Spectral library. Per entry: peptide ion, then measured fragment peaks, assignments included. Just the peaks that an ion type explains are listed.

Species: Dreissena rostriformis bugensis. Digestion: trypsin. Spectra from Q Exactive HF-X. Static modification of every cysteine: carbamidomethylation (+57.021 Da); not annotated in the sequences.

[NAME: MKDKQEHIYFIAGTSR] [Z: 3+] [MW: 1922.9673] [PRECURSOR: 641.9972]
	(101.0717;19) immonium Q
	(104.0535;22) immonium M
	(110.0715;44) immonium H
	(120.0811;22) immonium F
	(136.0758;38) immonium Y
	(175.1197;28) y1
	(420.2235;25) y4
	(449.2176;24) b7^2+
	(491.2584;60) y5
	(505.7579;19) b8^2+
	(587.2891;20) b9^2+
	(604.3412;40) y6
	(751.4088;72) y7
	(832.9251;26) y14^2+
	(897.4341;19) b7
	(914.4722;100) y8
	(1027.5510;21) y9
Probability: 99%

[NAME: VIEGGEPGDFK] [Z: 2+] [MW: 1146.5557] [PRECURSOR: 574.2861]
	(120.0809;13) immonium F
	(129.1024;39) y1-H2O
	(130.0866;11) y1-NH3
	(147.1128;21) y1
	(185.1652;100) a2
	(213.1601;31) b2
	(270.1088;22) int PGD
	(294.1814;25) y2
	(563.2828;75) y5
	(806.3661;22) y8
	(854.3881;12) b9
	(917.4030;15) y9-H2O
	(935.4094;37) y9
Probability: 99%